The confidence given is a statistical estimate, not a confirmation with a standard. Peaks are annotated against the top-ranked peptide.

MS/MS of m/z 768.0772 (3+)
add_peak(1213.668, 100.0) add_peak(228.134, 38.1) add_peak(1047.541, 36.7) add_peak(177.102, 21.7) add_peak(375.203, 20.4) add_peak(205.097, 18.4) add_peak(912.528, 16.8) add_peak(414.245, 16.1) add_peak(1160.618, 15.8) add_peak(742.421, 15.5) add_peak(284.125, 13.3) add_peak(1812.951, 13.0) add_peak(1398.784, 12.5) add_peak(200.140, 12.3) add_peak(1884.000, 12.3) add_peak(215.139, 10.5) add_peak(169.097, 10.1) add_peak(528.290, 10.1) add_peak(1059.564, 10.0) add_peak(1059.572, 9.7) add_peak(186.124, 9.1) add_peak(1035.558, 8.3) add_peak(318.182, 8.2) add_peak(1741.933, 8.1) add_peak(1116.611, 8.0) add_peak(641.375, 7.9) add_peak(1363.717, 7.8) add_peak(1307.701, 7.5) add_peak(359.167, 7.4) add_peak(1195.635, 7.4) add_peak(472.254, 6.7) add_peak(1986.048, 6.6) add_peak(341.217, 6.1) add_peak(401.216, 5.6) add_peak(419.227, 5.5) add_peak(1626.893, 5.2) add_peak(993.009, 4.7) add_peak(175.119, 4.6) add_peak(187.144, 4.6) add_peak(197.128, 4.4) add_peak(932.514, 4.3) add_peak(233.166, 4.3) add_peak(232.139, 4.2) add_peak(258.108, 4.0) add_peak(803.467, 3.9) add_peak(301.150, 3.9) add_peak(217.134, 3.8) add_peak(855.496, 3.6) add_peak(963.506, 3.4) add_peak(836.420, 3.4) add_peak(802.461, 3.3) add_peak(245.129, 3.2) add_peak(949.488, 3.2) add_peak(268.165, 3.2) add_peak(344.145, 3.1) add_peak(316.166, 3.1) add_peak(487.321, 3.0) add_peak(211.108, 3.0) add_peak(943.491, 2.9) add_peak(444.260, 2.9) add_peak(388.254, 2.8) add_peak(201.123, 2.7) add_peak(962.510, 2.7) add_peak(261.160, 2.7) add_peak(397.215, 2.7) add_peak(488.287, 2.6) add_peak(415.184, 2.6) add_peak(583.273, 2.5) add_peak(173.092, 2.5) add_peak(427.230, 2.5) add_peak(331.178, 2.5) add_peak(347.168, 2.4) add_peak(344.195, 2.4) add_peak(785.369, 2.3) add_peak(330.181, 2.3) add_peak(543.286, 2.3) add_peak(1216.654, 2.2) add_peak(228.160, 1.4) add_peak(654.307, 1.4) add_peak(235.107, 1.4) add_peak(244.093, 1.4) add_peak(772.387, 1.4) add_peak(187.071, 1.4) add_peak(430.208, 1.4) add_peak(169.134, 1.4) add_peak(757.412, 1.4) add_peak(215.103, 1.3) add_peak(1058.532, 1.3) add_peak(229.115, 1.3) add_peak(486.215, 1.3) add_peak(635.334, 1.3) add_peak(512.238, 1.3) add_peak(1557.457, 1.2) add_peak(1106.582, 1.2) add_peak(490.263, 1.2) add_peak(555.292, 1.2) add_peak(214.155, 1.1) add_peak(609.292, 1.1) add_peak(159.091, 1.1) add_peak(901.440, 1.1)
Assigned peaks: [(169.10, "internal-PA"), (173.09, "internal-TA"), (175.12, "y1+"), (177.10, "a2+"), (187.07, "internal-AD"), (187.14, "internal-LT-CO"), (197.13, "internal-LT-H2O"), (200.14, "internal-LN-CO"), (205.10, "b2+"), (215.14, "internal-LT"), (228.13, "internal-LN"), (233.17, "internal-FL-CO"), (258.11, "internal-AAD"), (261.16, "internal-FL"), (301.15, "internal-DK(cam)"), (318.18, "b3+"), (344.15, "internal-DLD"), (375.20, "internal-GFGL"), (397.22, "y4-NH3+"), (401.22, "b4-H2O+"), (414.25, "y4+"), (415.18, "internal-ADLD"), (419.23, "b4+"), (472.25, "b5-H2O+"), (490.26, "b5+"), (528.29, "y5+"), (543.29, "b6-H2O+"), (641.38, "y6+"), (742.42, "y7+"), (757.41, "y14++"), (772.39, "b15-NH3++"), (855.50, "y8+"), (912.53, "y9+"), (1116.61, "y11+"), (1213.67, "y12+"), (1398.78, "y13+"), (1626.89, "y15+"), (1741.93, "y16+"), (1812.95, "y17+"), (1884.00, "y18+"), (1986.05, "b19+")]
Best match: GFLTAADLDK(cam)PGFGLTLNPAAR
How sure: 80%
Not ruled out: GFLTAADLD(cam)KPGFGLTLNPAAR, 5%
Measured neutral mass: 2301.210 Da

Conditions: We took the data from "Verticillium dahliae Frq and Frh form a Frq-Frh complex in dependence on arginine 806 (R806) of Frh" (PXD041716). Sampled organism(s): Verticillium dahliae JR2. The digestion used trypsin. The experiment used Q Exactive HF as its mass spectrometer. Note that fragments of known charge are reported as if singly charged.